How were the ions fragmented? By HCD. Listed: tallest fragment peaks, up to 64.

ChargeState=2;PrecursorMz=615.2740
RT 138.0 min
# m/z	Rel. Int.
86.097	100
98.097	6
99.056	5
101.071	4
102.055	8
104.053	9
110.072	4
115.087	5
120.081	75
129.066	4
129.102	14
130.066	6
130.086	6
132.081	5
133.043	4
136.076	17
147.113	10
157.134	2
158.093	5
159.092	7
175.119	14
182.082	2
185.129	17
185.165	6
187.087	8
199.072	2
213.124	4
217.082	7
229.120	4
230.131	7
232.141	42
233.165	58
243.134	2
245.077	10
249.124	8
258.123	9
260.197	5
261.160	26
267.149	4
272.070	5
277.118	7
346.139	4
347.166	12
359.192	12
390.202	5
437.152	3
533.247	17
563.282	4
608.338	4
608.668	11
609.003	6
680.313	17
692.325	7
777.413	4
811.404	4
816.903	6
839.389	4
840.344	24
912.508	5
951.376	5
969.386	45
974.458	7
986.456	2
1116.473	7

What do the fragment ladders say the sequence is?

Precursor: m/z 615.2740; charge: 2+; neutral mass: 1228.533 Da.

Reading the y ions from the C-terminus, with water plus a proton (19.018) as the start:
y1 175.119: +156.101 = R
y2 232.141: +57.022 = G
y3 347.166: +115.025 = maybe D
y4 533.247: +186.081 = W
y5 680.313: +147.066 = F
y6 840.344: +160.031 = C(+57.02)
y7 969.386: +129.042 = E
What remains between the final y ion and the whole peptide (MH+)? 260.15 = perhaps F + L/I (order unknown)

b series, N-terminal residue first, counted from a proton (1.007):
b2 261.160: +260.153 = perhaps F + L/I (order unknown)
b3 390.202: +129.042 = E

Reading, N- to C-terminus: {260.153}EC[+57.0215]FW{115.025}GR (unresolved stretches are given as masses).

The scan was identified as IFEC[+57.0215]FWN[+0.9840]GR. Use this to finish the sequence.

The gap of 260.153 is IF, calculated 260.152.
The gap of 115.025 is N[+0.9840], calculated 115.027.
Whole peptide: calculated 1228.534 Da, measured 1228.533.

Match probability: 0.99
Peak labels:
86.097: imm(L/I)
102.055: imm(E)
120.081: imm(F)
133.043: imm(C(cam))
158.093: y1-NH3
159.092: imm(W)
175.119: y1
232.141: y2
233.165: a2
249.124: FE-CO internal
261.160: b2
277.118: FE internal
347.166: y3
390.202: b3
437.152: FEC[+57.0215] internal
533.247: y4
680.313: y5
840.344: y6
951.376: y7-H2O
969.386: y7